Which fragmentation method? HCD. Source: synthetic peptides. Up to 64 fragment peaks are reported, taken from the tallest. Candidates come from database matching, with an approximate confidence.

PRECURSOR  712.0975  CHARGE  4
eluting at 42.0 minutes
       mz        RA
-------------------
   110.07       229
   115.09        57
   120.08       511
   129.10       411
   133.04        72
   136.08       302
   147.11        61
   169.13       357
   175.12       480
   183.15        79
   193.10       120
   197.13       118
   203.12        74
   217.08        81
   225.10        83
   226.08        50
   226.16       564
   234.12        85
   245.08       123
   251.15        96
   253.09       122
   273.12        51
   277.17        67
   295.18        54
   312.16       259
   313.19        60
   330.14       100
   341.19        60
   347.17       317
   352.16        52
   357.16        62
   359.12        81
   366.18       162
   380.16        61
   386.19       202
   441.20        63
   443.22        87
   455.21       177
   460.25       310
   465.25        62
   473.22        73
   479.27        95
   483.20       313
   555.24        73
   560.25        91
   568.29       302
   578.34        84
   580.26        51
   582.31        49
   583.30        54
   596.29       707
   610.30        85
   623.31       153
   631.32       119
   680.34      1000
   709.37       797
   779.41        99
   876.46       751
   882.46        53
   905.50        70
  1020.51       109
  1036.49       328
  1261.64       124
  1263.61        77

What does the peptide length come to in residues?
Its length is 25 residues.

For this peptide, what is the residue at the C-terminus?
Arginine (R).

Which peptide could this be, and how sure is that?
* MVDHLLPVDENFSSPKC[Carbamidomethyl]PVGYLGDR - 99%

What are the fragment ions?
110.07: immonium H; 120.08: immonium F; 133.04: immonium C(cam); 136.08: immonium Y; 169.13: internal PV-28; 175.12: y_1; 197.13: internal PV; 203.12: a_2; 217.08: internal DE-28; 225.10: internal DH-28; 226.16: internal PK; 245.08: internal DE; 251.15: internal HL; 253.09: internal DH; 273.12: y_2-17; 312.16: internal PVD; 330.14: y_3-17; 347.17: y_3; 352.16: internal VDH; 357.16: internal C[Carbamidomethyl]PV; 359.12: internal DEN; 366.18: internal DHL; 386.19: internal PKC[Carbamidomethyl]; 441.20: internal PVDE; 443.22: y_4-17; 455.21: a_4; 460.25: y_4; 465.25: internal VDHL; 473.22: internal SPKC[Carbamidomethyl]; 483.20: b_4; 555.24: internal PVDEN; 568.29: a_5; 582.31: internal PKC[Carbamidomethyl]PV; 596.29: b_5; 623.31: y_5; 631.32: y_11(2+); 680.34: y_6; 709.37: b_6; 779.41: y_7; 876.46: y_8; 905.50: b_8; 1036.49: y_9; 1261.64: y_11; 1263.61: b_11